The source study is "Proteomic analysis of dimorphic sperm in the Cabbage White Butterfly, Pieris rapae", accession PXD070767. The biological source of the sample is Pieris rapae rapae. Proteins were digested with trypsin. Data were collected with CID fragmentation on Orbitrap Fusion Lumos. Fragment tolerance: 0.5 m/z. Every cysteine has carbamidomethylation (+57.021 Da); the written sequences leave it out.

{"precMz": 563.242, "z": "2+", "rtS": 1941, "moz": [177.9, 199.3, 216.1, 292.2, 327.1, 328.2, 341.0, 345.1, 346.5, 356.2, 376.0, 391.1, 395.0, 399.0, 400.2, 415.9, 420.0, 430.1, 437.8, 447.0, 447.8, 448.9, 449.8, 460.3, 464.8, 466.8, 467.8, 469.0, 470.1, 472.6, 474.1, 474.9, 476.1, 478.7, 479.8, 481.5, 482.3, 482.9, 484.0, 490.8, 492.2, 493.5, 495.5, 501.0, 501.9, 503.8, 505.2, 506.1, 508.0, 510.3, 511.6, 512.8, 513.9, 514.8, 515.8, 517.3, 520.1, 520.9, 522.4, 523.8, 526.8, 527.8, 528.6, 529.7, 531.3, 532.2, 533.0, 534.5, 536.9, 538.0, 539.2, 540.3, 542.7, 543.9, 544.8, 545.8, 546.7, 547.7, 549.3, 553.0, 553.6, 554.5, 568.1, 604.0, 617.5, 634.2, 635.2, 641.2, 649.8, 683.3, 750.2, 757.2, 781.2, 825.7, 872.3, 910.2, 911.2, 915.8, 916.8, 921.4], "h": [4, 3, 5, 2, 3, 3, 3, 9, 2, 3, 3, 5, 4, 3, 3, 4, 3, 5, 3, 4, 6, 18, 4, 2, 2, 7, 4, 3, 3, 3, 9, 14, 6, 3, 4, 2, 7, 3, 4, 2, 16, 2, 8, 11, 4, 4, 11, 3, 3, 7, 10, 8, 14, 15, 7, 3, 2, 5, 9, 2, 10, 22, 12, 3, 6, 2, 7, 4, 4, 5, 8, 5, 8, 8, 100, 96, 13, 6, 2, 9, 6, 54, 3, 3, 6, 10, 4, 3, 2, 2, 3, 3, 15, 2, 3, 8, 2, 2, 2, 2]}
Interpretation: TNEFEESNR
Chance of being right: 0.99
Formula: C45H68N14O20
Bonds covered: 5 of 8
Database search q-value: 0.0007
Measured neutral mass: 1124.469 Da
What each peak is:
- b2+, 216.1
- b3-H2O+, 327.1
- b3+, 345.1
- b4-H2O+, 474.1
- b4+, 492.2
- y4+, 505.2
- y4+ 13C, 506.1
- prec-H2O++, 554.5
- y5+, 634.2
- y5+ 13C, 635.2
- b6+, 750.2
- y6+, 781.2